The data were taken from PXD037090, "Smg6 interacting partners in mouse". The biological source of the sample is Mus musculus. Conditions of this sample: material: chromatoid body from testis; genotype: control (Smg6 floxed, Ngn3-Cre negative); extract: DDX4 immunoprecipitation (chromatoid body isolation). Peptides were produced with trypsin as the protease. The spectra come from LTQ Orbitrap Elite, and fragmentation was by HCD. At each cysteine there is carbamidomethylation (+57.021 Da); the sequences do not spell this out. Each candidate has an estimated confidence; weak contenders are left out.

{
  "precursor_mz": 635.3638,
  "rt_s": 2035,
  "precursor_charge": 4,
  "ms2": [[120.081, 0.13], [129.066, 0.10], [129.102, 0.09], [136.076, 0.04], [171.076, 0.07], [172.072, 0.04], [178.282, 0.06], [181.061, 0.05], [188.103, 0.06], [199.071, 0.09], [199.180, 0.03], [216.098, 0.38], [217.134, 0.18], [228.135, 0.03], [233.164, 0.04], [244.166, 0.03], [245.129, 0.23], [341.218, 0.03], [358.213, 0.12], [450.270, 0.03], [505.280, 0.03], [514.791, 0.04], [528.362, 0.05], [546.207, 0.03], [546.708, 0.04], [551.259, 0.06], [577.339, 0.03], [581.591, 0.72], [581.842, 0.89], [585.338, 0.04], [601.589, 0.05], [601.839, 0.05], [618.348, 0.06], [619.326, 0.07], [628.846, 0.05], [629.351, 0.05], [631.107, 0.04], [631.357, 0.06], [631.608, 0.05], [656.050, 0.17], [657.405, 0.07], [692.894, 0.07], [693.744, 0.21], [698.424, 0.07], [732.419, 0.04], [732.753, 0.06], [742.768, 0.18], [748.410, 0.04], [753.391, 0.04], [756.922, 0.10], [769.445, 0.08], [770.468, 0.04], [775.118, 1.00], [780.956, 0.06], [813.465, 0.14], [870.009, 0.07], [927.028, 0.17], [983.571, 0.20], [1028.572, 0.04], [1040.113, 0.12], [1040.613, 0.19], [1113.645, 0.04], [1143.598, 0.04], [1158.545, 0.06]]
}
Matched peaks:
775.118: y19+++
581.842: y19++++ iso1
581.591: y19++++
216.098: b2
245.129: PF internal
693.744: y17+++
983.571: y16++
1040.613: y17++ iso1
217.134: PF-CO internal
742.768: y18+++
927.028: y15++
656.050: y16+++
813.465: y13++
120.081: imm. F
1040.113: y17++
358.213: PFI internal
756.922: y12++
199.071: b2-NH3
129.102: y1-H2O
870.009: y14++
692.894: y11++
657.405: y5
698.424: b12++
188.103: a2
631.357: parent-NH3++++ iso1
528.362: y4
629.351: y10++ iso1
628.846: y10++
631.608: parent-NH3++++ iso2
631.107: parent-NH3++++
585.338: PFILN internal
1113.645: y18++
748.410: y12-NH3++
514.791: y8++
1143.598: y9
1028.572: y8
341.218: ILN internal
244.166: y2
228.135: LN internal
450.270: y7++
Peptide call: TNPFILNILQKLDEEIEKRPK
ID confidence: 0.99
PTMs: none
Molecular formula: C115H192N30O34
Monoisotopic mass: 2537.4217 Da
Precursor error: +1.7 ppm
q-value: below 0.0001
Taxon: Mus musculus
Observed mass: 2537.426 Da
Order not fixed by the main ion series: T1-N2, E15-I16, K18-R19, P20-K21